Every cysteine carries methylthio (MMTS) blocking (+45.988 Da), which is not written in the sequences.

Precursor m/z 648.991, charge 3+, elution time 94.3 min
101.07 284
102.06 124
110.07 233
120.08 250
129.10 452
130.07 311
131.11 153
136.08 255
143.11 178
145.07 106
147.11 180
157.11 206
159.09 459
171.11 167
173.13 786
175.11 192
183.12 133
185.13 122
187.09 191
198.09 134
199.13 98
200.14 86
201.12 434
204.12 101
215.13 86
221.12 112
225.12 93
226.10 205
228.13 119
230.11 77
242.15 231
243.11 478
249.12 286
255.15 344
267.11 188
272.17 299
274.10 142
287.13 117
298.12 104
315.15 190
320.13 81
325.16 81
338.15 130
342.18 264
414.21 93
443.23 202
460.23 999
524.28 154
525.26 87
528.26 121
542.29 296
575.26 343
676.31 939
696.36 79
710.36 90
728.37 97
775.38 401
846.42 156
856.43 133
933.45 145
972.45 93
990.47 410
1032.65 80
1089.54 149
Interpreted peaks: 159.09: immonium W | 173.13: a2 | 201.12: b2 | 255.15: y2-17 | 272.17: y2 | 274.10: internal-TDG | 342.18: internal-VNQ | 414.21: internal-QVW | 443.23: b4 | 460.23: y4 | 525.26: b5-17 | 528.26: internal-NQVW | 542.29: b5 | 575.26: y5 | 676.31: y6 | 710.36: b6-18 | 728.37: b6 | 775.38: y7 | 846.42: y8 | 856.43: b7 | 933.45: y9 | 972.45: y10-18 | 990.47: y10 | 1089.54: y11
Shortlist:
1) TVNQVWQVGSAVTDGMPR (confident)
Elemental formula: C83H133N25O27S | Theoretical neutral mass: 1943.9523 Da | Bonds covered: 13 of 17 | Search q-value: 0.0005

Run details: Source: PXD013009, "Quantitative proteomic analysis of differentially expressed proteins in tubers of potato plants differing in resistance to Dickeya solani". Organism of origin: Solanum tuberosum. Sample conditions: material: tuber tissue. Enzymatic digestion was performed using trypsin. The experiment used Q Exactive as its mass spectrometer.